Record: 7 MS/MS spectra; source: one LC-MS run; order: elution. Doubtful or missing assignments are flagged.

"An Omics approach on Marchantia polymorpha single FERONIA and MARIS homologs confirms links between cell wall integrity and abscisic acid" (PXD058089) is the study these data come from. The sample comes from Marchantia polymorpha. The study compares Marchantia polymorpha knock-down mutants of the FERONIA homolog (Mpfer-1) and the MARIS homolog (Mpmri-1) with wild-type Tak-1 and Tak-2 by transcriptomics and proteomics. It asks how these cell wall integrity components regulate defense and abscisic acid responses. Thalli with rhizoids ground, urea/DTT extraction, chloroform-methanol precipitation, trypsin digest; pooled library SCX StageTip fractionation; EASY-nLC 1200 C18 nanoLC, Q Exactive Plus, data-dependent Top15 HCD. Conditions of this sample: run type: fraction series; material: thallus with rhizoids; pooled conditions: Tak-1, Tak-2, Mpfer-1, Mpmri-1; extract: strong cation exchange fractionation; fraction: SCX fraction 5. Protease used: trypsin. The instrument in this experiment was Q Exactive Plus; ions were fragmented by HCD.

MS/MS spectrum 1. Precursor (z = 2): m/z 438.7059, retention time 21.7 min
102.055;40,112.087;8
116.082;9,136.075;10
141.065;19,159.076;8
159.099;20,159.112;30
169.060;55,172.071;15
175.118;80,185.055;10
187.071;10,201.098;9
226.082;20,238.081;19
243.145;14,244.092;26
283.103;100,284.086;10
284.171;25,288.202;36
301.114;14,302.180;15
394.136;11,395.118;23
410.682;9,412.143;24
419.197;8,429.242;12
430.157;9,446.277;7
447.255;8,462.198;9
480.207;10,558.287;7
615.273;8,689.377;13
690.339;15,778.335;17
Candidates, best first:
1) EGGYWHK 75%
Annotated peaks: a1 (102.055), immonium Y (136.075), a2 (159.076), b2-18 (169.060), b2 (187.071), b3-18 (226.082), b3 (244.092), y2 (284.171), y5 (690.339)

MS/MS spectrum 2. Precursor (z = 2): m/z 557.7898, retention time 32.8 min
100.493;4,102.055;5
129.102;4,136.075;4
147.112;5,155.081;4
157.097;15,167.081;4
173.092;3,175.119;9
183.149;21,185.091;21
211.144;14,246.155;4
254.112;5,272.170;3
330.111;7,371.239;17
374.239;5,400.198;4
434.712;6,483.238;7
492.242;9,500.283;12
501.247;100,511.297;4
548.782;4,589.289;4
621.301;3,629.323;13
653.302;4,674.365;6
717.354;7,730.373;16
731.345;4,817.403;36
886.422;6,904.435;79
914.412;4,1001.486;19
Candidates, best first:
1) LPSSTEEPVR 99%
Formula: C47H79N13O18; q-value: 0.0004
Annotated peaks: immonium E (102.055), PS-28 internal (157.097), PS-18 internal (167.081), y1 (175.119), a2 (183.149), PS internal (185.091), b2 (211.144), y3 (371.239), y7-18^2 (400.198), y9-18^2 (492.242), y4 (500.283), y9^2 (501.247), p-18^2 (548.782), y5 (629.323), y6 (730.373), y7 (817.403), y8-18 (886.422), y8 (904.435), y9 (1001.486)

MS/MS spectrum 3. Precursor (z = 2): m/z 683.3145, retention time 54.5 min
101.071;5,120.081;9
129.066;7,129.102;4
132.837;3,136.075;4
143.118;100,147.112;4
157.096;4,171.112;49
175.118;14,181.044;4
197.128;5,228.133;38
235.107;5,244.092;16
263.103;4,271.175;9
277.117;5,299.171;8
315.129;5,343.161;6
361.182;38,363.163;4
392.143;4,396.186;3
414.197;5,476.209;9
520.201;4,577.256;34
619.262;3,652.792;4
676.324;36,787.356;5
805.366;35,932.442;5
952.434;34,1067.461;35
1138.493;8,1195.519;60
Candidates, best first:
1) AVGADFEVTDGER 90%
Formula: C57H88N16O23; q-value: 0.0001
Annotated peaks: GA-28 internal (101.071), immonium F (120.081), GA internal (129.066), VG-28 internal (129.102), a2 (143.118), VG internal (157.096), b2 (171.112), y1 (175.118), b3 (228.133), DF-28 internal (235.107), GAD internal (244.092), DF internal (263.103), a4 (271.175), FE internal (277.117), b4 (299.171), VGAD internal (343.161), y3 (361.182), DFE internal (392.143), b5-18 (396.186), b5 (414.197), y4 (476.209), y5 (577.256), y6 (676.324), y7-18 (787.356), y7 (805.366), y8 (952.434), y9 (1067.461), y10 (1138.493), y11 (1195.519)

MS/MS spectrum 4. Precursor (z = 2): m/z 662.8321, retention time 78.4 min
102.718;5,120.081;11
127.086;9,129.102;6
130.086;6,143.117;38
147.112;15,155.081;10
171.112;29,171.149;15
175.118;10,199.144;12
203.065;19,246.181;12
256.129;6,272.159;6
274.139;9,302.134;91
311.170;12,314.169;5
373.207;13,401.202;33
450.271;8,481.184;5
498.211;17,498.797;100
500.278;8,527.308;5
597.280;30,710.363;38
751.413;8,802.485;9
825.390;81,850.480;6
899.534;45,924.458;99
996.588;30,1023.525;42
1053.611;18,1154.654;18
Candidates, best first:
1) SDVVVDIVC(+57.02)YR 99%
Formula: C57H93N15O19S; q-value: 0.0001; Protein's organism: Marchantia polymorpha
Annotated peaks: VV-28 internal (171.149), y1 (175.118), VV internal (199.144), b2 (203.065), a3 (274.139), b3 (302.134), DVV internal (314.169), a4 (373.207), b4 (401.202), y3-17 (481.184), y3 (498.211), y4 (597.280), y5 (710.363), y6 (825.390), y7 (924.458), y8 (1023.525)
Probably co-isolated: AVTGPPGC(+57.02)LLIVK, 2+, precursor 662.89. Ions: y1 (147.112), b2 (171.112), y2 (246.181), b3 (272.159), y7 (802.485), y8 (899.534), y9 (996.588), y10 (1053.611), y11 (1154.654)

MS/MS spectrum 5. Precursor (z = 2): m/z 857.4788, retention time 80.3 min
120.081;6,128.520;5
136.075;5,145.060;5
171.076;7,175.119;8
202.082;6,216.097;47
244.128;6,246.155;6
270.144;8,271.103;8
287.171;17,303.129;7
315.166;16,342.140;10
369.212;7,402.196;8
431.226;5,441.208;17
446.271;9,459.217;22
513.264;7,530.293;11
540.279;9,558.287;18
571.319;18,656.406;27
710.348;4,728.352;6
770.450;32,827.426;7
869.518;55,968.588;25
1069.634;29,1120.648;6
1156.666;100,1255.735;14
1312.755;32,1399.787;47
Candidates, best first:
1) SGAVSGVSTVVNPISLAR 99%
Formula: C73H128N22O25; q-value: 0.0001; Protein's organism: Marchantia polymorpha
Annotated peaks: b2 (145.060), y1 (175.119), b3 (216.097), VSG internal (244.128), y2 (246.155), a4 (287.171), b4 (315.166), b5 (402.196), a6 (431.226), b6-18 (441.208), y4 (446.271), b6 (459.217), a7 (530.293), b7-18 (540.279), b7 (558.287), y6 (656.406), b9-18 (728.352), y7 (770.450), b10-18 (827.426), y8 (869.518), y9 (968.588), y10 (1069.634), y11 (1156.666), y12 (1255.735), y13 (1312.755), y14 (1399.787)

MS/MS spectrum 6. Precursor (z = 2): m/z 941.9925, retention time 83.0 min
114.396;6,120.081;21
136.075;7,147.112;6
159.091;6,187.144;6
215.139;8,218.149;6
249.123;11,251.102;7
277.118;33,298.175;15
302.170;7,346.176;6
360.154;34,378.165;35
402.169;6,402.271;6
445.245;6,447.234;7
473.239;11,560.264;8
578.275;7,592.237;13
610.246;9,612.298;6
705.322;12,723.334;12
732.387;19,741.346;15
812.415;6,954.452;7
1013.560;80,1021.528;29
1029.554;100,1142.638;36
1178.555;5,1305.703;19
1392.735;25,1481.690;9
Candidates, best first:
1) FETLSYLPALSQDSLAK 99%
Formula: C86H135N19O28; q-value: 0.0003; Protein's organism: Marchantia polymorpha
Annotated peaks: immonium F (120.081), immonium Y (136.075), y1 (147.112), TL-28 internal (187.144), TL internal (215.139), y2 (218.149), a2 (249.123), SY internal (251.102), b2 (277.118), TLS internal (302.170), b3-18 (360.154), b3 (378.165), YLPA internal (445.245), b4-18 (473.239), b5-18 (560.264), b5 (578.275), PALSQD internal (612.298), b6-18 (723.334), b6 (741.346), y10 (1029.554), y11 (1142.638), y12 (1305.703), y13 (1392.735)

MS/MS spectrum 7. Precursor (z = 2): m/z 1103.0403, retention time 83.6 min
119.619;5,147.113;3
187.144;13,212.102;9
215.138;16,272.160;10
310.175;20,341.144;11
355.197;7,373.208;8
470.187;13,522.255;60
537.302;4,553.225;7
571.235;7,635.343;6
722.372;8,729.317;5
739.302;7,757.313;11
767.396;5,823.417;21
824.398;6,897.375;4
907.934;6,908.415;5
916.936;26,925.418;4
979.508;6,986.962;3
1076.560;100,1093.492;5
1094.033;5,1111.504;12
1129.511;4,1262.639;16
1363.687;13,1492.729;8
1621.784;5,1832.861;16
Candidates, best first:
1) TLGTPNEETWPGVTSLPDYK 99%
Formula: C99H149N23O34; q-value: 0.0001; Protein's organism: Marchantia polymorpha
Annotated peaks: y1 (147.113), a2 (187.144), PN internal (212.102), b2 (215.138), b3 (272.160), y2 (310.175), PNE internal (341.144), b4-18 (355.197), b4 (373.208), PNEE internal (470.187), y4 (522.255), PNEET internal (571.235), y5 (635.343), y6 (722.372), PNEETW internal (757.313), y7 (823.417), y16-18^2 (907.934), y16-17^2 (908.415), y16^2 (916.936), b9-18 (925.418), y9 (979.508), y18-18^2 (986.962), y10 (1076.560), p-18^2 (1094.033), b10-18 (1111.504), b10 (1129.511), y11 (1262.639), y12 (1363.687), y13 (1492.729), y14 (1621.784), y16 (1832.861)